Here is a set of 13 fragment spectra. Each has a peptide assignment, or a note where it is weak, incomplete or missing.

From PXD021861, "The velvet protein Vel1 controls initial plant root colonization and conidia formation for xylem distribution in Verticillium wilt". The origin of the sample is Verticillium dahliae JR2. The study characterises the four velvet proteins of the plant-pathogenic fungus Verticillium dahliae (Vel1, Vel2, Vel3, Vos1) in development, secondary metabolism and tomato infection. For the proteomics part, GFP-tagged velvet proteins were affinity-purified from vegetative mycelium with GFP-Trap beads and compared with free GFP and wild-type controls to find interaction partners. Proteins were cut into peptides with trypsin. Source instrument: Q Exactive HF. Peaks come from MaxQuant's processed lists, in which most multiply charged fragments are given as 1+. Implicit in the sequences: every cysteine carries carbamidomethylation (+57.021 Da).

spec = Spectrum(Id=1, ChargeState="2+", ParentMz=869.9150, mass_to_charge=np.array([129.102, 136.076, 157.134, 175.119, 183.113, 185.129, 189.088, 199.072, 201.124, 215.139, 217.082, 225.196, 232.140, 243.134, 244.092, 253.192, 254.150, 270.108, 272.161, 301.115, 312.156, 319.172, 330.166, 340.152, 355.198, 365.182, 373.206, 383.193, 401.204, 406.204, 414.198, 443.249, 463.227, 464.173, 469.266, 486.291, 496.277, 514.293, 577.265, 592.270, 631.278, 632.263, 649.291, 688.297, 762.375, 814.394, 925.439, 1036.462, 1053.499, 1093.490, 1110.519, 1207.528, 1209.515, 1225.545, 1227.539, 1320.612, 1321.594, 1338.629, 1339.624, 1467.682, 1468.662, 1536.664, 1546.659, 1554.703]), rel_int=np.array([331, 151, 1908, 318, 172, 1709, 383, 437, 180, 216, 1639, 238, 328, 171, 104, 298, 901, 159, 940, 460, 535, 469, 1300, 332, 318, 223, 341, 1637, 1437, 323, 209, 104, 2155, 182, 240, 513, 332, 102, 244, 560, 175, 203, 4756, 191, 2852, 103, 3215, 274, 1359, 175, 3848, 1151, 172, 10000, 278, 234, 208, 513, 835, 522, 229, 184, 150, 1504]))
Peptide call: ALSELN(deam)GQYLGEGSSGR
Confidence: 99%
Calculated monoisotopic mass: 1737.8170 Da; Mass error: -0.9 ppm; Share of listed intensity explained: 93%; Cleavages seen: 15 of 16; Residues whose order the peaks leave open: A1-L2
Annotation: y1 = 175.119; y2 = 232.140; y3 = 319.172; y4 = 406.204; y5 = 463.227; y6 = 592.270; y7 = 649.291; y8 = 762.375; y9 = 925.439; y10 = 1053.499; y11 = 1110.519; y12 = 1225.545; y13 = 1338.629; y14 = 1467.682; y15 = 1554.703; b2 = 185.129; b3 = 272.161; b4 = 401.204; b5 = 514.293; b8 = 814.394; y7-H2O = 631.278; y7-NH3 = 632.263; y10-NH3 = 1036.462; y11-NH3 = 1093.490; y12-H2O = 1207.528; y13-H2O = 1320.612; y13-NH3 = 1321.594; b3-H2O = 254.150; b4-H2O = 383.193; b5-H2O = 496.277; a2 = 157.134; a4 = 373.206; a5 = 486.291; LS-H2O internal = 183.113; SE-CO internal = 189.088; SE-H2O internal = 199.072; LS internal = 201.124; EL-CO internal = 215.139; SE internal = 217.082; EL internal = 243.134; GEG internal = 244.092; N(deam)GQ internal = 301.115; LSE-H2O internal = 312.156; LSE internal = 330.166; LN(deam)GQ internal = 414.198; LSEL internal = 443.249; Imm-Y = 136.076; y13+i = 1339.624

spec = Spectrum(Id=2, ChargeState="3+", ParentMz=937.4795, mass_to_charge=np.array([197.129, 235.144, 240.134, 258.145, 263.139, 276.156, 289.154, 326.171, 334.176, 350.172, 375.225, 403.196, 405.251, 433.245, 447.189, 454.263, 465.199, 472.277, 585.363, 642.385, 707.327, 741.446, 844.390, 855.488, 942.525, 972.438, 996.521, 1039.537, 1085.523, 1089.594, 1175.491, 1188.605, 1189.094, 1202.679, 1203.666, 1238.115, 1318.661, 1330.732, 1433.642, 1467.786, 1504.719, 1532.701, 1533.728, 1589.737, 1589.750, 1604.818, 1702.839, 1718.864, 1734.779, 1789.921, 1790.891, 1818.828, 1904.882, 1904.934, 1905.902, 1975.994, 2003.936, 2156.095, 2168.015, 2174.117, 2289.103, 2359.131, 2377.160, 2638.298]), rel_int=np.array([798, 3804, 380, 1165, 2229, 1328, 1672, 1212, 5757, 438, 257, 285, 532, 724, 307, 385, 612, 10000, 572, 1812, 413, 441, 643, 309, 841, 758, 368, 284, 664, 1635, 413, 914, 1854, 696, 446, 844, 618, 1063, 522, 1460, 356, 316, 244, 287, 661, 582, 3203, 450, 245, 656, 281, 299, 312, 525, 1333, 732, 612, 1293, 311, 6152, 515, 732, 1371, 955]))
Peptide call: AVYVSDPTWANHHQIFSNVGLPVEK at M+2
Confidence: 99%
Calculated monoisotopic mass: 2807.4031 Da; Share of listed intensity explained: 72%; Cleavages seen: 20 of 24; Residues whose order the peaks leave open: A1-V2, P7-T8, N11-H12, E24-K25
Annotation: y2 = 276.156; y3 = 375.225; y4 = 472.277; y5 = 585.363; y6 = 642.385; y7 = 741.446; y8 = 855.488; y9 = 942.525; y10 = 1089.594; y11 = 1202.679; y12 = 1330.732; y13 = 1467.786; y15 = 1718.864; y16 = 1789.921; y17 = 1975.994; y19 = 2174.117; y20 = 2289.103; y21(2+) = 1188.605; y22(2+) = 1238.115; y23 = 2638.298; b3 = 334.176; b4 = 433.245; y2-H2O = 258.145; y4-H2O = 454.263; y19-H2O = 2156.095; y21-NH3 = 2359.131; b14-NH3 = 1589.737; a4 = 405.251; PV internal = 197.129; VY-CO internal = 235.144; VY internal = 263.139; PVE internal = 326.171; YVS internal = 350.172; YVSD internal = 465.199; PTWANH internal = 707.327

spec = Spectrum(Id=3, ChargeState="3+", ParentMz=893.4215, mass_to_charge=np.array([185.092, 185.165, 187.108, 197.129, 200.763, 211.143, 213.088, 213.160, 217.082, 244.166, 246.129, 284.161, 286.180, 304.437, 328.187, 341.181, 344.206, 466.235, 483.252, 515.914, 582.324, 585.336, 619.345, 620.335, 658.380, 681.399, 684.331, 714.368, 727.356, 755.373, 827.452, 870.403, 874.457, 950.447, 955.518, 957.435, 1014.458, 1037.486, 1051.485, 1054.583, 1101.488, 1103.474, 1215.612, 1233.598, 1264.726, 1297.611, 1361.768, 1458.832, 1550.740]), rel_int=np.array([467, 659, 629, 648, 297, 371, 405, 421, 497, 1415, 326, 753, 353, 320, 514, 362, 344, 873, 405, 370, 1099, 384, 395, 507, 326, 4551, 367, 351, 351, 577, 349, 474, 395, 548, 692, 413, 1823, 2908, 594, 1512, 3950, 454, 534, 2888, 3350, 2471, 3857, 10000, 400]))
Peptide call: LATNTVGSFCLSEPVSGSDAFAM(ox)ATK at M+1
Confidence: 90%
Calculated monoisotopic mass: 2676.2411 Da; Share of listed intensity explained: 36%; Cleavages seen: 10 of 25; Residues whose order the peaks leave open: L1-T3, N4-C10, L11-E13, P14-V15, F21-A22, M23-K26
Annotation: y4 = 466.235; y6 = 684.331; y7 = 755.373; y8 = 870.403; y9 = 957.435; y10 = 1014.458; y11 = 1101.488; y13 = 1297.611; b3 = 286.180; b10 = 1051.485; y11-CH4SO = 1037.486; b5-H2O = 483.252; b6-H2O = 582.324; b8-NH3 = 727.356; b12-H2O = 1233.598; PVS internal = 284.161; PVSG internal = 341.181

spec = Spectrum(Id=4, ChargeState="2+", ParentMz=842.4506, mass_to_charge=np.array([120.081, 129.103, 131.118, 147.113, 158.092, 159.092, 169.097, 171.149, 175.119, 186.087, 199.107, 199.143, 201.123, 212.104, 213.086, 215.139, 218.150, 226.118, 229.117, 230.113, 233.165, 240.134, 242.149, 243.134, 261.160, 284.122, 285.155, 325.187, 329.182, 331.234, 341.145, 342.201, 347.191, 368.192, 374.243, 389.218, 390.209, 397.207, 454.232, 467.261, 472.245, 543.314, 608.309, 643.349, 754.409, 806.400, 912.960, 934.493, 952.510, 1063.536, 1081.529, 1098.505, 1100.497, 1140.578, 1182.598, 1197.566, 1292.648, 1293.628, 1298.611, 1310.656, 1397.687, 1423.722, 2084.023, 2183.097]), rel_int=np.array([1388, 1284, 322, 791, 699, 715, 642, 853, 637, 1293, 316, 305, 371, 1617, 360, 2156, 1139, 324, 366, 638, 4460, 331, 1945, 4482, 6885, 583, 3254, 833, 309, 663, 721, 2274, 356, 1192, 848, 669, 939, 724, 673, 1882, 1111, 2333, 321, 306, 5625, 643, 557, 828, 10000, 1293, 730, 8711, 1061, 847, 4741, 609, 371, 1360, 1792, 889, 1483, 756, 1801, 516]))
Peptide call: IFIQTEPTPNPDALK
Confidence: 95%
Calculated monoisotopic mass: 1682.8879 Da; Mass error: -0.8 ppm; Share of listed intensity explained: 51%; Cleavages seen: 8 of 14; Termini: one end was not made by the enzyme; Residues whose order the peaks leave open: I1-F2, T5-E6, P7-T8, P9-N10, P11-D12, A13-L14
Annotation: y1 = 147.113; y3 = 331.234; y5 = 543.314; y7 = 754.409; y9 = 952.510; y11 = 1182.598; y12 = 1310.656; b2 = 261.160; b3 = 374.243; y1-H2O = 129.103; y9-H2O = 934.493; y10-H2O = 1063.536; y12-H2O = 1292.648; y12-NH3 = 1293.628; a2 = 233.165; PT internal = 199.107; PN internal = 212.104; PD internal = 213.086; QT internal = 230.113; IQ internal = 242.149; PDA internal = 284.122; FIQ internal = 389.218; PDAL internal = 397.207; Imm-F = 120.081

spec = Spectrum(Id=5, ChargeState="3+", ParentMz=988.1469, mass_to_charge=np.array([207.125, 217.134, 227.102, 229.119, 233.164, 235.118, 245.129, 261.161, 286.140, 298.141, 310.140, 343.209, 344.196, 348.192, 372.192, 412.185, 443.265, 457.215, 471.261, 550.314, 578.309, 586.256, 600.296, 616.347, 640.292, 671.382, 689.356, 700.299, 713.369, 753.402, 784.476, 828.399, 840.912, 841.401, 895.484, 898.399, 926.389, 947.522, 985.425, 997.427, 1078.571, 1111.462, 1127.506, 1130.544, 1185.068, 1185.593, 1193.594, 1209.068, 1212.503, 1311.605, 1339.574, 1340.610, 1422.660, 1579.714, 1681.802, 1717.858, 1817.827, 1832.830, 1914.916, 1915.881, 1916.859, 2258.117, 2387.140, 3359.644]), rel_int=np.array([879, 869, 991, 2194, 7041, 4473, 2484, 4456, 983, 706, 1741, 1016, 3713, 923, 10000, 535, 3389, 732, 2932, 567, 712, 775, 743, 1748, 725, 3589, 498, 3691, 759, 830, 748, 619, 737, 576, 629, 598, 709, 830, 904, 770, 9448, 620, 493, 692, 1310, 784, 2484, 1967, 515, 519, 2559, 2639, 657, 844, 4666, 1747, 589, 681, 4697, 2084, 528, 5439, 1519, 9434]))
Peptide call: FISPTPPDFENPEANIDPVEHHLSIF
Confidence: 90%
Calculated monoisotopic mass: 2961.4185 Da; Mass error: +0.1 ppm; Share of listed intensity explained: 31%; Cleavages seen: 8 of 25; Termini: one end was not made by the enzyme; Residues whose order the peaks leave open: F1-I2, P4-T5, P6-N11, P12-I16, P18-E20, H22-F26
Annotation: y5 = 616.347; y6 = 753.402; y9 = 1078.571; y10 = 1193.594; y15 = 1717.858; y21(2+) = 1209.068; b2 = 261.161; b3 = 348.192; a2 = 233.164; SPT internal = 286.140; PEA internal = 298.141; PPD internal = 310.140; NPEA internal = 412.185; PEANID internal = 640.292; PPDFEN internal = 700.299; PVEHHL internal = 713.369

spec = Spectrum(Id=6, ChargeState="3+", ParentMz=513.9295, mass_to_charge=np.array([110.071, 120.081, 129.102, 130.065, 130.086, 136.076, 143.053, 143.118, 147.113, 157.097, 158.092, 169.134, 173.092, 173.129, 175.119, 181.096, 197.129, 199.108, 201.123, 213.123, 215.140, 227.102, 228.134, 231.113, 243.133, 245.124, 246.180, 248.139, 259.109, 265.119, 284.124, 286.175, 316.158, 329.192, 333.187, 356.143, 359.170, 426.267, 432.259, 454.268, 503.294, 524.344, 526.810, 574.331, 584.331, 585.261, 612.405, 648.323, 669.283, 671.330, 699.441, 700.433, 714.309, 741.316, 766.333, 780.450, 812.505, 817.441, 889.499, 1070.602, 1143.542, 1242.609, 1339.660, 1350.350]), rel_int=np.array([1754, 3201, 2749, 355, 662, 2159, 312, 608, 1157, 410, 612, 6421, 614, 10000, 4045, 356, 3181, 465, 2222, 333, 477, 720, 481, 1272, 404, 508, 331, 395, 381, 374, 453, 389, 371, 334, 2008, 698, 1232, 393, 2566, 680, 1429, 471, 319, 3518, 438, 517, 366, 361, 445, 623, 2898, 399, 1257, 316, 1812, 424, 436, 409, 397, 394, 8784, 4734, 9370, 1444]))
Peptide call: SLPVYTPADAAVASR, carrying a sodium ion in place of a proton (+21.982 Da) at an undetermined site
Confidence: 90%
Annotation: y1 = 175.119; y3 = 333.187; y4 = 432.259; y5 = 503.294; y6 = 574.331; y11 = 1143.542; y12 = 1242.609; y13 = 1339.660; b2 = 201.123; y1-NH3 = 158.092; y2-NH3 = 245.124; y3-NH3 = 316.158; a2 = 173.129; PV-CO internal = 169.134; TP-H2O internal = 181.096; PV internal = 197.129; TP internal = 199.108; YT internal = 265.119; Imm-Y = 136.076

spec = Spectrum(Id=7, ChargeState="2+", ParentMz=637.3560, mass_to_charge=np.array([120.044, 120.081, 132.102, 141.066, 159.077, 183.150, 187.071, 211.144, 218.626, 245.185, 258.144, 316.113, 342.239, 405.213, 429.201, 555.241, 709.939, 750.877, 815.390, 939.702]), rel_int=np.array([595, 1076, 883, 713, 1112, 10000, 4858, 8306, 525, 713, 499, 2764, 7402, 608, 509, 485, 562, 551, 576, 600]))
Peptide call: GEELFTGVVPIL
Confidence: 99%
Calculated monoisotopic mass: 1272.6966 Da; Mass error: +0.7 ppm; Share of listed intensity explained: 91%; Cleavages seen: 6 of 11; Termini: one end was not made by the enzyme; Residues whose order the peaks leave open: G1-E2, F5-V9
Annotation: y1 = 132.102; y2 = 245.185; y3 = 342.239; b2 = 187.071; b3 = 316.113; b4 = 429.201; b8-H2O = 815.390; a2 = 159.077; PI-CO internal = 183.150; PI internal = 211.144; TGV internal = 258.144; FTGV internal = 405.213; Imm-F = 120.081

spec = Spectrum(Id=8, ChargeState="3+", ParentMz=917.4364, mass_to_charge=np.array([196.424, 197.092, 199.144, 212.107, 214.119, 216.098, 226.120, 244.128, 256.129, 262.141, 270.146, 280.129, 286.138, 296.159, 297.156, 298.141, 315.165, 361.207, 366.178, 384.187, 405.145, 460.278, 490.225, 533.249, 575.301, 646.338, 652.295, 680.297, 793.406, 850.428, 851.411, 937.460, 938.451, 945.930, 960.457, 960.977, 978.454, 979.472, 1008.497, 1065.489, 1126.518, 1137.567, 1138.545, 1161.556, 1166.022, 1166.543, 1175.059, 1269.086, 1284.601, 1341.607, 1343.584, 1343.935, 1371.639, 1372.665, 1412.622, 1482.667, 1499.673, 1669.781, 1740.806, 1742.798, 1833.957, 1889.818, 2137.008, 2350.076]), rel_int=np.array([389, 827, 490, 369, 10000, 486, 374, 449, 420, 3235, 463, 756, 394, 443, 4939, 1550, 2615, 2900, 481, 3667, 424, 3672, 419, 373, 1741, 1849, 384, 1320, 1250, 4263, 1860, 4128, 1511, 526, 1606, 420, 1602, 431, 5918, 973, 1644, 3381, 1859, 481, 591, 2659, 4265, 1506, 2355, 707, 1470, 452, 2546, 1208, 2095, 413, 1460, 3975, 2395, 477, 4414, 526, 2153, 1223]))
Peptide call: NVTSPN(deam)GTTHAGLQSFEASGFADVVDK
Confidence: 90%
Calculated monoisotopic mass: 2749.2831 Da; Mass error: +1.5 ppm; Share of listed intensity explained: 68%; Cleavages seen: 18 of 26; Residues whose order the peaks leave open: N1-V2, G7-A11, G12-L13, F16-E17, D26-K27
Annotation: y2 = 262.141; y3 = 361.207; y4 = 460.278; y5 = 575.301; y6 = 646.338; y7 = 793.406; y8 = 850.428; y9 = 937.460; y10 = 1008.497; y12 = 1284.601; y13 = 1371.639; y14 = 1499.673; y16 = 1669.781; y21 = 2137.008; y22(2+) = 1126.518; y23(2+) = 1175.059; y25(2+) = 1269.086; b2 = 214.119; b3 = 315.165; b17 = 1742.798; y2-H2O = 244.128; y14-NH3 = 1482.667; y23-NH3(2+) = 1166.543; b2-NH3 = 197.092; b3-H2O = 297.156; b3-NH3 = 298.141; b4-H2O = 384.187; VV internal = 199.144; QS internal = 216.098; TSP internal = 286.138

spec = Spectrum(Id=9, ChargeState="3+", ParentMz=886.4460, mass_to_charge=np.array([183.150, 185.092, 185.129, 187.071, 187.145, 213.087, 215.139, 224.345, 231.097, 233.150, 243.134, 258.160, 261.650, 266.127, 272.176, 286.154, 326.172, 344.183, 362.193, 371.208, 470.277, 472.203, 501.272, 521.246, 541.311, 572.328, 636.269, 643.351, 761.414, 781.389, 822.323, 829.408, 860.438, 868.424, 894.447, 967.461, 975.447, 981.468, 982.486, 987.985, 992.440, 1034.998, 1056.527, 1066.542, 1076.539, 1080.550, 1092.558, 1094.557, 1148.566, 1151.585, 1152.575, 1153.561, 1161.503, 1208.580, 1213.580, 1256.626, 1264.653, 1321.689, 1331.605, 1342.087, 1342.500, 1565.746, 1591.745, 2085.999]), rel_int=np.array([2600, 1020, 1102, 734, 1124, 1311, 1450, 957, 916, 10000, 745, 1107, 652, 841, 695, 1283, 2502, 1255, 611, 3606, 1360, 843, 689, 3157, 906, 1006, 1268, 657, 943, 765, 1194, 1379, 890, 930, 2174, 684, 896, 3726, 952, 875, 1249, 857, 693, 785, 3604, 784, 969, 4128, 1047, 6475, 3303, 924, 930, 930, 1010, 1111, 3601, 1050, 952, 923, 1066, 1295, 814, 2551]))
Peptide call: AIWVATHDSIGLGEDGPTHQPIETL
Confidence: 99%
Calculated monoisotopic mass: 2656.3133 Da; Mass error: +1.1 ppm; Share of listed intensity explained: 60%; Cleavages seen: 14 of 24; Termini: one end was not made by the enzyme; Residues whose order the peaks leave open: A1-I2, T6-D8, E14-D15, G16-Q20, P21-I22, T24-L25
Annotation: y2 = 233.150; y3 = 362.193; y5 = 572.328; y10 = 1092.558; b2 = 185.129; b3 = 371.208; b4 = 470.277; b5 = 541.311; b8 = 894.447; b9 = 981.468; b10 = 1094.557; b11 = 1151.585; b12 = 1264.653; b13 = 1321.689; b15 = 1565.746; b20 = 2085.999; b22(2+) = 1148.566; y2-H2O = 215.139; y3-H2O = 344.183; b7-H2O = 761.414; b10-H2O = 1076.539; b20-NH3(2+) = 1034.998; GE internal = 187.071; ET-H2O internal = 213.087; ET internal = 231.097; IE internal = 243.134; WV-CO internal = 258.160; HQ internal = 266.127; WV internal = 286.154

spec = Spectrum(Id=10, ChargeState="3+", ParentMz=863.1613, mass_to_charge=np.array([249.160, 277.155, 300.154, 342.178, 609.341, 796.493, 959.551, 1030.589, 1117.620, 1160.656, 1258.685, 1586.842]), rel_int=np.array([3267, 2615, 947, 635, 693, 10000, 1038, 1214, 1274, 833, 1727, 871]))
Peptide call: YLLGLNNLVSAGIVEAYPPLVDKK at M+1
Confidence: 55%
Annotation: y7 = 796.493; y8 = 959.551; y9 = 1030.589; y11 = 1258.685; b2 = 277.155; a2 = 249.160; VEA internal = 300.154; LNN internal = 342.178

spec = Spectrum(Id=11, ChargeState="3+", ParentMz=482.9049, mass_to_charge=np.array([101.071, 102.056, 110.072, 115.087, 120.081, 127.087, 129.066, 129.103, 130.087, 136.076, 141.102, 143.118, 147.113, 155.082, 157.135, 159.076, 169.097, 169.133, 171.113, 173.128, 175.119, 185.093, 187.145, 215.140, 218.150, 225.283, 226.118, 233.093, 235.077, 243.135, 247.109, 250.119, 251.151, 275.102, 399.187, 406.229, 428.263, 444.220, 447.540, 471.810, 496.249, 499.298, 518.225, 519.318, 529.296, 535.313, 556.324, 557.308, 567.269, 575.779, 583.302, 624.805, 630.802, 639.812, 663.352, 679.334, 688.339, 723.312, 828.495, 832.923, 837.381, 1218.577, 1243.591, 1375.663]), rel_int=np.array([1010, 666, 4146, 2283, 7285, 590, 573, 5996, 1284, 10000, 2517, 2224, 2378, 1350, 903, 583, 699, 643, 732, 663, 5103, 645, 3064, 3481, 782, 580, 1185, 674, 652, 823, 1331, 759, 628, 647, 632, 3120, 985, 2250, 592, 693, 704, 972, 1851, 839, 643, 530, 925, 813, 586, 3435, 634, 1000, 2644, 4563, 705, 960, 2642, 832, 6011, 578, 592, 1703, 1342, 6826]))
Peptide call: APQENISLGPQVR and a calcium ion in place of two protons (+37.947 Da), position not fixed by the fragments
Confidence: 90%
Annotation: y1 = 175.119; y4 = 499.298; y5 = 556.324; y10(2+) = 575.779; y11(2+) = 639.812; y12 = 1375.663; y12(2+) = 688.339; b2 = 169.097; y10-NH3(2+) = 567.269; y11-H2O(2+) = 630.802; y12-H2O(2+) = 679.334; a2 = 141.102; Imm-Q = 101.071

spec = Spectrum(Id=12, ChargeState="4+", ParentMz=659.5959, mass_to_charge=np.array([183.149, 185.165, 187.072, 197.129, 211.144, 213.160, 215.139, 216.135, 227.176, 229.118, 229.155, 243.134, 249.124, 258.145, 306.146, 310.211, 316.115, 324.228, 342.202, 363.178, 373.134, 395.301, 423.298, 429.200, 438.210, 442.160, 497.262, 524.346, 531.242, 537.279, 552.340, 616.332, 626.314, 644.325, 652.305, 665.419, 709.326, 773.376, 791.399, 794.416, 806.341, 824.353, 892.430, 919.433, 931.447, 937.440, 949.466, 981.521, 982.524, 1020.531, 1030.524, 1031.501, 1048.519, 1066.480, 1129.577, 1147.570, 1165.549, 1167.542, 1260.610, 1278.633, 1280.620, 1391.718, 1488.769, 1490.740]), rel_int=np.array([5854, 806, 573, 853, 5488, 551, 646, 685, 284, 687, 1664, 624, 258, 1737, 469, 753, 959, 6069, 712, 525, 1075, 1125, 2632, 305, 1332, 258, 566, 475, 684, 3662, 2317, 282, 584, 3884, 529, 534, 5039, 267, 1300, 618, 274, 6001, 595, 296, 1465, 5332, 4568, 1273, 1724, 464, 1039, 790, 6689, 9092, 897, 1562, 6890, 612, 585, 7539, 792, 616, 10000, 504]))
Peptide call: SKGEELFTGVVPILVELDGDVN(-nh3)GHK
Confidence: 70%
Annotation: y4 = 438.210; y5 = 537.279; y6 = 652.305; y7 = 709.326; y8 = 824.353; y9 = 937.440; y10 = 1066.480; y11 = 1165.549; y12 = 1278.633; y13 = 1391.718; y14 = 1488.769; y15(2+) = 794.416; b2 = 216.135; b5 = 531.242; b6 = 644.325; b7 = 791.399; b9 = 949.466; y8-H2O = 806.341; y9-H2O = 919.433; b6-H2O = 626.314; b7-H2O = 773.376; b9-H2O = 931.447; b10-H2O = 1030.524; b10-NH3 = 1031.501; a6 = 616.332; PI-CO internal = 183.149; LV-CO internal = 185.165; GE internal = 187.072; VP internal = 197.129; PI internal = 211.144; LV internal = 213.160; EL-CO internal = 215.139; IL internal = 227.176; VE internal = 229.118; EL internal = 243.134; FT internal = 249.124; TGV internal = 258.145; FTG internal = 306.146; VPI internal = 310.211; GEE internal = 316.115; PIL internal = 324.228; LVE internal = 342.202; VPIL internal = 423.298; GEEL internal = 429.200; PILVE internal = 552.340; PILVEL internal = 665.419

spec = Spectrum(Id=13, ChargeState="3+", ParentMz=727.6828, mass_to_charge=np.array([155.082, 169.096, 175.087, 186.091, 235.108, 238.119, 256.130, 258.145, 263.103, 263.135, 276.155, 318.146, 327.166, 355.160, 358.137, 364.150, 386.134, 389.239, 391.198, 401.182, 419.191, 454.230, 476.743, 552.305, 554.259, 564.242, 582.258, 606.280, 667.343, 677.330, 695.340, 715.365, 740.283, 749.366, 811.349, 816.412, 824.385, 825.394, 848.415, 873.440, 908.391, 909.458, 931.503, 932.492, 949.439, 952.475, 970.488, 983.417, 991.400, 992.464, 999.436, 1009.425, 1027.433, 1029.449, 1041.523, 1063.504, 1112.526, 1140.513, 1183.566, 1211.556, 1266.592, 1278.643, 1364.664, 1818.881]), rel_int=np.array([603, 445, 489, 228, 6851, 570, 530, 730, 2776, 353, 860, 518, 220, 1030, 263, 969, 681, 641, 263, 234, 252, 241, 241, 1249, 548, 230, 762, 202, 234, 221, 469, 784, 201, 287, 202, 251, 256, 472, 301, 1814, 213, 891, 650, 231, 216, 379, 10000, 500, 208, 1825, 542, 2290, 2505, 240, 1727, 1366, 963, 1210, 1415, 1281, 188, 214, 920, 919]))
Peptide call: DFTPAGEVSTIAPGTYYLEK and a sodium ion in place of a proton (+21.982 Da), position not fixed by the fragments
Confidence: 90%
Annotation: y2 = 276.155; y3 = 389.239; y4 = 552.305; y5 = 715.365; y6 = 816.412; y7 = 873.440; y8 = 970.488; y9 = 1041.523; b2 = 263.103; b3 = 364.150; b7 = 740.283; b10 = 1027.433; b11 = 1140.513; b12 = 1211.556; y2-H2O = 258.145; y8-H2O = 952.475; y8-H2O(2+) = 476.743; b10-H2O = 1009.425; a2 = 235.108; a10 = 999.436; a11 = 1112.526; a12 = 1183.566; PG internal = 155.082; PA internal = 169.096; PGT-H2O internal = 238.119; PGT internal = 256.130; TPAG internal = 327.166; PGTY internal = 419.191; PGTYY internal = 582.258; PGTYYL internal = 695.340